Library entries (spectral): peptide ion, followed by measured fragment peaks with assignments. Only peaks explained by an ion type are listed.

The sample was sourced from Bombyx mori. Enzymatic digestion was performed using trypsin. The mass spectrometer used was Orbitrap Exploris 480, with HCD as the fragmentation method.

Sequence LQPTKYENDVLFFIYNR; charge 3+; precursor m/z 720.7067
[175.119,38] <y1>, [225.123,36] <b2-NH3>, [242.150,73] <b2>, [452.226,43] <y3>, [565.310,50] <y4>, [712.380,81] <y5>, [859.448,100] <y6>, [972.533,66] <y7>
[1071.604,18] <y8>, [1300.675,16] <y10>, [1429.713,21] <y11>, [1430.709,32] <y11 M+1>, [1592.774,25] <y12>
Reliability: 99%

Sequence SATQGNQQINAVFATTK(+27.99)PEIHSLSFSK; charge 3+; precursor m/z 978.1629
[212.103,7] <int(TQ-H2O)>, [227.103,6] <int(PE)>, [228.134,7] <int(IN)>, [230.114,23] <int(TQ)>, [234.145,10] <y2>, [242.113,11] <b3-H2O>, [242.149,6] <int(QI)>, [257.124,6] <int(QQ)>
[260.124,10] <b3>, [285.156,14] <int(NAV)>, [299.172,7] <int(INA)>, [381.214,6] <y3>, [428.187,8] <int(QGNQ)>, [468.245,14] <y4>, [572.805,20] <y10 2+>, [668.365,15] <y6>
[687.307,7] <b7>, [751.903,5] <y13 2+>, [787.414,6] <y14 2+>, [805.422,23] <y7>, [815.368,6] <b8>, [918.508,11] <y8>, [928.448,6] <b9>, [934.477,12] <b18-H2O 2+>
[1096.511,6] <b11-NH3>, [1113.531,9] <b11>, [1126.582,8] <y10-H2O>, [1144.602,100] <y10>, [1212.601,6] <b12>, [1300.692,18] <y11>, [1401.740,23] <y12>, [1502.787,23] <y13>
[1573.827,20] <y14>, [1720.902,25] <y15>, [1819.974,6] <y16>
Reliability: 90%

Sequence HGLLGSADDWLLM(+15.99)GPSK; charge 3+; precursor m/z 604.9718
[157.097,4] <y3-H2O 2+>, [159.092,100] <imm(W)>, [185.092,4] <int(PS)>, [195.088,13] <b2>, [274.118,5] <int(DW-CO)>, [284.198,4] <int(GLL)>, [290.160,11] <b3-H2O>, [302.114,5] <int(DW)>
[308.172,15] <b3>, [331.198,13] <y3>, [388.220,35] <y4>, [421.257,13] <b4>, [471.258,15] <y5-CH4SO>, [478.279,9] <b5>, [535.255,24] <y5>, [547.299,9] <b6-H2O>
[565.311,11] <b6>, [584.341,29] <y6-CH4SO>, [636.348,8] <b7>, [648.340,47] <y6>, [697.427,17] <y7-CH4SO>, [751.377,9] <b8>, [761.424,25] <y7>, [848.393,7] <b9-H2O>
[866.401,51] <b9>, [1024.493,7] <a10>, [1052.481,18] <b10>, [1165.566,6] <b11>
Reliability: 99%